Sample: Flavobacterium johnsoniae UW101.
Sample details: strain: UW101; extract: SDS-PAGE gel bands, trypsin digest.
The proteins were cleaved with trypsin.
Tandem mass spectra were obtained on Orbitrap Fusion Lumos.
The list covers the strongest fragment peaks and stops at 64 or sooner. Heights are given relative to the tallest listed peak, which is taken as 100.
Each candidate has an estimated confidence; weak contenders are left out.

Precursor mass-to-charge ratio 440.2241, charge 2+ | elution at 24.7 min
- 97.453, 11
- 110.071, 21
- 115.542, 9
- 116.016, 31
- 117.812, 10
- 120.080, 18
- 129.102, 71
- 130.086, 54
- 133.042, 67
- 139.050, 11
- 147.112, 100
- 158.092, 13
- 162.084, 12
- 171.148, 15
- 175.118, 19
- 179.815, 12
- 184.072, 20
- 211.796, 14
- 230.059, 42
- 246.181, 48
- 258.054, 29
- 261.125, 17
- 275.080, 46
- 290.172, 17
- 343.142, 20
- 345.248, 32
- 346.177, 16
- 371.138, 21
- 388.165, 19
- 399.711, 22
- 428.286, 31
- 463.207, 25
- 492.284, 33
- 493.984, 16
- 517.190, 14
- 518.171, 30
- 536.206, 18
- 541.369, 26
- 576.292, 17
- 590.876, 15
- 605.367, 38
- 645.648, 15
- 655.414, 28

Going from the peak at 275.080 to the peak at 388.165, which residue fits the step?
The gap comes to 113.085. The residue that fits is leucine or isoleucine (L/I), residue mass 113.084.

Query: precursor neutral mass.
A neutral mass of 878.434 Da follows from (m/z − 1.00728) × 2.

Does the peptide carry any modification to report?
Yes, the following: carbamidomethylation on C1 and oxidation on M4.

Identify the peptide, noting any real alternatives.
{"C(+57.02)NIM(+15.99)VVK": 0.99}

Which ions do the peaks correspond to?
y1 at 147.11, y2 at 246.18, y3 at 345.25, y4 at 492.28, y5 at 605.37, b2 at 275.08, b3 at 388.17, y1-H2O at 129.10, y1-NH3 at 130.09, y4-CH4SO at 428.29, y5-CH4SO at 541.37, y6-CH4SO at 655.41, b2-NH3 at 258.05, b3-NH3 at 371.14, b4-H2O at 517.19, b4-NH3 at 518.17, a1 at 133.04, int IM(+15.99) at 261.13, int M(+15.99)VV at 346.18

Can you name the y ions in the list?
y1, y2, y3, y4 and y5.

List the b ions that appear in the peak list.
b2 and b3.

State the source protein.
RagB/SusD domain protein (Fjoh_1561, A5FJL9), residues 122 to 128.

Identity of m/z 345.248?
That's y3 at m/z 345.248, in other words the last 3 residues (VVK), charge 1+.